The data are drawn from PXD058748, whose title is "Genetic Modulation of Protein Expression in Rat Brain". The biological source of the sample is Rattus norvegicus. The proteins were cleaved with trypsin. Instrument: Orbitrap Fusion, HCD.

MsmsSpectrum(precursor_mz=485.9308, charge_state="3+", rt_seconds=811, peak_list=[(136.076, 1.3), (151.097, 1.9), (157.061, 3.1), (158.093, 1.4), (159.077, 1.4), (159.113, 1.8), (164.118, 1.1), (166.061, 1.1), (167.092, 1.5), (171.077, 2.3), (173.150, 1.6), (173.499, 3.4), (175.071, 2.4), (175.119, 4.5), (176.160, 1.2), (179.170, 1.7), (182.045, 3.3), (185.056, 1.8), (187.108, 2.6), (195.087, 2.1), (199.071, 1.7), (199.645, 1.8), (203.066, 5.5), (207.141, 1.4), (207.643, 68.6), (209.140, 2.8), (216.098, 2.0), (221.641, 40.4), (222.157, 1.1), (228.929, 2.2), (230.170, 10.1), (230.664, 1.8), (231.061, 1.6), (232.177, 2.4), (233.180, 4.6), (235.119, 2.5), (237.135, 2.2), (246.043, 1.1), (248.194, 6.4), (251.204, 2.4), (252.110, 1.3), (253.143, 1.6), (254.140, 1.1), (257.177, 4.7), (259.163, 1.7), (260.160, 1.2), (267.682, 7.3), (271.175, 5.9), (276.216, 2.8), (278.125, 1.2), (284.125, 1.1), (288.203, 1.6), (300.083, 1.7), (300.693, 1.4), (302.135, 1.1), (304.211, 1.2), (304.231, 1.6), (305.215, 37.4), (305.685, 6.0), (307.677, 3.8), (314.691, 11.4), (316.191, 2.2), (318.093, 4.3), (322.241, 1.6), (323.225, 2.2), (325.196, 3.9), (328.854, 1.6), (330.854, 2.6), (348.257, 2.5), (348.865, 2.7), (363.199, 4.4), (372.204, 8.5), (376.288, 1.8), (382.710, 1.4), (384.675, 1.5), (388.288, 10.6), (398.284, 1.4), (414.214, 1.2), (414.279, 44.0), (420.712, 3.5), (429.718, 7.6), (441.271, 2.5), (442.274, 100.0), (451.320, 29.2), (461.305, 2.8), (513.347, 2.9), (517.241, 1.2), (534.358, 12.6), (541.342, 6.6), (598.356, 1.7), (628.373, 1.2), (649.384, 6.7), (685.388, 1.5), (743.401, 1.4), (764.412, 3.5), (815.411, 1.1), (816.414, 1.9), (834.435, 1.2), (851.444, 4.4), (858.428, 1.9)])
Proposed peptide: (tmtpro)-HVSDDM(ox)K(tmtpro)
P(correct): 0.98
Lower-ranked matches: none found
Elemental formula: C49[13C]14H104N12[15N]4O20S
Intensity explained: 61%
From protein: Adenylyl cyclase-associated protein 1 (Cap1, Q08163)
Protein positions: 272-278
Taxon: Rattus norvegicus
Residues the ladder does not order: none
Peak annotations: 442.274: b1; 414.279: a1; 221.641: b1++; 305.215: intact tag; 451.320: y1; 534.358: y2-CH4SO; 314.691: b3++; 372.204: b4++; 429.718: b5++; 649.384: y3-CH4SO; 541.342: b2; 305.685: b3-H2O++; 271.175: b2++; 203.066: int SD; 363.199: b4-H2O++; 851.444: y5-CH4SO; 318.093: int SDD; 420.712: b5-H2O++; 764.412: y4-CH4SO; 513.347: a2; 187.108: int VS; 175.071: int SD-CO; 858.428: b5; 159.113: int VS-CO; 185.056: int SD-H2O; 598.356: y2; 300.083: int SDD-H2O; 231.061: int DD; 743.401: b4; 628.373: b3; 284.125: int VSD-H2O; 302.135: int VSD